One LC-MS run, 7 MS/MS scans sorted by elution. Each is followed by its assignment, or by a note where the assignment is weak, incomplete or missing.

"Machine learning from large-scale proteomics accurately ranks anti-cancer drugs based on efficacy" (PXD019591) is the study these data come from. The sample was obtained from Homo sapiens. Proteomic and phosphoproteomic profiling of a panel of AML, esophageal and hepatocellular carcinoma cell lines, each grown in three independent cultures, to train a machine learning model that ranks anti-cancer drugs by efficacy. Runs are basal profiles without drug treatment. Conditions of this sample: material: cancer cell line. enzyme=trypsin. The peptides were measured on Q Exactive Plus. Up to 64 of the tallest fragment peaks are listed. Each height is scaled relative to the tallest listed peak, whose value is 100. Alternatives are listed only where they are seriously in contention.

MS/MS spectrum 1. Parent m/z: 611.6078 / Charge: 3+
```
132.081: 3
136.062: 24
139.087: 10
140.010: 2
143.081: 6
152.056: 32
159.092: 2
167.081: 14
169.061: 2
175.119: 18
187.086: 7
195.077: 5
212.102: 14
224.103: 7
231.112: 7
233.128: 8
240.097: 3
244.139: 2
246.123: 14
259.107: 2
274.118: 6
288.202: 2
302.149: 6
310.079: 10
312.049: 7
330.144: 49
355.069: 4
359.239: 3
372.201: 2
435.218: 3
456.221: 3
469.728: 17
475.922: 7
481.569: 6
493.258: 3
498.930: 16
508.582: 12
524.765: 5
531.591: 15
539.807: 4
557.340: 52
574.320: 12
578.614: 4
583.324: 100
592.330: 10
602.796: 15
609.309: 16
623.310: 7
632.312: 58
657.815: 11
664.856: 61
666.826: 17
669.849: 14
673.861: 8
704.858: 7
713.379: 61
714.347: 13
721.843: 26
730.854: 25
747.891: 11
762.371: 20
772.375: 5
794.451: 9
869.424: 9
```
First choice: AAS(ph)PYSQRPAS(ph)PTAIR (confident, 99%)
Modified residues: phosphorylation on S3 and phosphorylation on S11; Formula: C72H119N23O29P2; Cleavages seen: 8 of 15; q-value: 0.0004
Fragment ions: 143.081 (b2), 175.119 (y1), 212.102 (b3-H3PO4), 288.202 (y2), 310.079 (b3), 359.239 (y3), 372.201 (internal SQR), 508.582 (y13+++), 524.765 (y9++), 539.807 (y10-H3PO4++), 557.340 (y5), 583.324 (y11-H3PO4++), 623.310 (y11-H2O++), 632.312 (y11++), 664.856 (y12-H3PO4++), 713.379 (y13-H3PO4++), 762.371 (y13++), 794.451 (y8-H3PO4)

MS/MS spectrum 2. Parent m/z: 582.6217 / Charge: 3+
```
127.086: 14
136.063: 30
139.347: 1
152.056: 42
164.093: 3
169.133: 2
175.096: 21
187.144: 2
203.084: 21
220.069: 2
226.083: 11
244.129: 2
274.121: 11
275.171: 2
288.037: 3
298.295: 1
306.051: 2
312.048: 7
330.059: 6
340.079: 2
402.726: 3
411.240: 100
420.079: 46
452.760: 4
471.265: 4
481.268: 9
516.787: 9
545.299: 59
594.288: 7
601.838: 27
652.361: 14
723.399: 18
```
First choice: AMAATLGAGT(ph)PPRPQAR (confident, 99%)
Modified residues: phosphorylation on T10; Formula: C70H121N24O24PS; Cleavages seen: 5 of 16; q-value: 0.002
Fragment ions: 203.084 (b2), 244.129 (internal AAT), 274.121 (b3), 402.726 (y7-NH3++), 411.240 (y7++), 452.760 (y8-H3PO4++), 471.265 (y4), 481.268 (y9-H3PO4++), 516.787 (y10-H3PO4++), 545.299 (y11-H3PO4++), 594.288 (y11++), 601.838 (y12-H3PO4++), 652.361 (y13-H3PO4++), 723.399 (y15-H3PO4++)

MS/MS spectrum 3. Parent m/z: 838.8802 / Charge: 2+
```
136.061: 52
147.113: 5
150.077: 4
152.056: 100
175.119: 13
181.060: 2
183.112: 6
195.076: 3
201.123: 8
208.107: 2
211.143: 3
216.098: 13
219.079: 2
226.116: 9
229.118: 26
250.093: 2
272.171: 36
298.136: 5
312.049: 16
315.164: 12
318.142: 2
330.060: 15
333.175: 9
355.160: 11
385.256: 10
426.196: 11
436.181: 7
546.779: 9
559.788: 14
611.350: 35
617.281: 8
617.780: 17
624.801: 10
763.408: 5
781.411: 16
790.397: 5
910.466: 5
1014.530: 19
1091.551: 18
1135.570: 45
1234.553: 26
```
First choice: LDSQPQETS(ph)PELPR (fairly confident, 85%); or LDSQPQET(ph)SPELPR (doubtful, 10%)
Modified residues: phosphorylation on S9; Formula: C67H110N19O29P; Cleavages seen: 6 of 13
Fragment ions, assuming the first: 175.119 (y1), 201.123 (a2), 229.118 (b2), 272.171 (y2), 298.136 (b3-H2O), 355.160 (internal PQE), 385.256 (y3), 426.196 (b4-H2O), 611.350 (y5), 617.281 (y10++), 781.411 (y7-H3PO4), 910.466 (y8-H3PO4), 1135.570 (y10-H3PO4)

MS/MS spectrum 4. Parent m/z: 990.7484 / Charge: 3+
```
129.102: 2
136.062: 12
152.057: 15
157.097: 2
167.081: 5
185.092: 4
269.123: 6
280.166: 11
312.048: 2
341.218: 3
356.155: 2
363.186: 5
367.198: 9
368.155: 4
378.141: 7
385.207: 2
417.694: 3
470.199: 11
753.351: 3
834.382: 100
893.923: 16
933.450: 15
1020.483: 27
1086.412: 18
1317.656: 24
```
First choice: S(ph)PISDNSGC(cam)DAPGNSNPSLSVPSSAESEK (leaning, 75%); or SPISDNS(ph)GC(cam)DAPGNSNPSLSVPSSAESEK (doubtful, 10%); or something else (doubtful, 15%)
Fragment ions, assuming the first: 129.102 (y1-H2O), 157.097 (internal PS-CO), 167.081 (b2-H3PO4), 185.092 (internal PS), 269.123 (internal PGN), 280.166 (b3-H3PO4), 356.155 (internal PGNS), 363.186 (y3), 367.198 (b4-H3PO4), 378.141 (b3), 385.207 (internal PSLS), 417.694 (y8++), 470.199 (internal PGNSN), 834.382 (y8), 893.923 (y18++), 933.450 (y9), 1020.483 (y10), 1086.412 (b11-H3PO4), 1317.656 (y13)

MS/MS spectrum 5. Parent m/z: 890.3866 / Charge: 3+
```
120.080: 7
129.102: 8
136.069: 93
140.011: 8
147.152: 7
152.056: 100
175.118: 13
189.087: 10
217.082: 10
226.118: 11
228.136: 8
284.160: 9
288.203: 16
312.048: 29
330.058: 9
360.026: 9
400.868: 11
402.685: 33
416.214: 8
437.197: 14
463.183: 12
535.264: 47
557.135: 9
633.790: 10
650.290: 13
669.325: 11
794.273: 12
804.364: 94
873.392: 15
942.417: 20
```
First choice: SESGGLGVSM(ox)VEYVLSSS(ph)PGDSC(cam)LR (fairly confident, 85%); or something else (doubtful, 15%)
Modified residues: oxidation on M10, phosphorylation on S18 and carbamidomethylation on C23; Formula: C106H174N29O45PS2; Cleavages seen: 6 of 24
Fragment ions: 175.118 (y1), 189.087 (a2), 217.082 (b2), 228.136 (internal GGL), 288.203 (y2), 402.685 (y7++), 437.197 (y8-H3PO4++), 463.183 (internal SM(ox)VE), 535.264 (y4), 650.290 (y5), 669.325 (b8-H2O), 804.364 (y7), 873.392 (y8-H3PO4)

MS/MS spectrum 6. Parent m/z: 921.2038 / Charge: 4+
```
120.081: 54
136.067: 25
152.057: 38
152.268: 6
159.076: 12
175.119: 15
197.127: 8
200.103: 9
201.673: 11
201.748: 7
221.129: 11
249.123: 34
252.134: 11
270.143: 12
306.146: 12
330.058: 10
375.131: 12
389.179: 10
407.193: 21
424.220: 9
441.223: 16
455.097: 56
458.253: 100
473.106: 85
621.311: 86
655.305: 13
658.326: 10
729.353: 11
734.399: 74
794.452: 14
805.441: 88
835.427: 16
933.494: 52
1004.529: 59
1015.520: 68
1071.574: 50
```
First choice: SAFTPATATGSS(ph)PSPVLGQGEKVEGLQAQALYPWR (doubtful, 35%); or SAFTPATATGSSPS(ph)PVLGQGEKVEGLQAQALYPWR (doubtful, 35%); or SAFTPATATGS(ph)SPSPVLGQGEKVEGLQAQALYPWR (doubtful, 10%); or something else (doubtful, 20%)
Fragment ions, assuming the first: 120.081 (immonium F), 159.076 (b2), 175.119 (y1), 197.127 (internal PV), 200.103 (internal QA), 221.129 (internal FT-CO), 249.123 (internal FT), 252.134 (internal TPA-H2O), 270.143 (internal TPA), 306.146 (b3), 389.179 (b4-H2O), 407.193 (b4), 441.223 (y3-NH3), 458.253 (y3), 621.311 (y4), 658.326 (b7-H2O), 729.353 (b8-H2O), 734.399 (y5), 805.441 (y6), 933.494 (y7), 1004.529 (y8), 1015.520 (y18++)

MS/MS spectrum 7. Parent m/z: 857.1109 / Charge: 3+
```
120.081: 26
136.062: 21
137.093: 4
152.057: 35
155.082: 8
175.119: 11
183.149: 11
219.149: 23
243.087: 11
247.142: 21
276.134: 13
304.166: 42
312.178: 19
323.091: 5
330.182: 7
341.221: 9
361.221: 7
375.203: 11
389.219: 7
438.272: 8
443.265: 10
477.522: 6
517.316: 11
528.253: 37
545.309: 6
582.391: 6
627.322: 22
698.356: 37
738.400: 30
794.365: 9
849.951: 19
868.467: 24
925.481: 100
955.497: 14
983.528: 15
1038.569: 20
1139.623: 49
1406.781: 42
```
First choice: VFGALGPIGPSS(ph)PGLTLGGLAVSEHR (confident, 98%)
Modified residues: phosphorylation on S12; Formula: C112H182N31O36P; Cleavages seen: 14 of 25
Fragment ions: 120.081 (immonium F), 155.082 (internal GP), 175.119 (y1), 219.149 (a2), 247.142 (b2), 276.134 (internal FGA), 304.166 (b3), 312.178 (y2), 341.221 (internal LGGL), 375.203 (b4), 389.219 (internal FGAL), 517.316 (a6), 528.253 (y4), 545.309 (b6), 627.322 (y5), 698.356 (y6), 738.400 (y15-H3PO4++), 868.467 (y8), 925.481 (y9), 1038.569 (y10), 1139.623 (y11), 1406.781 (y14)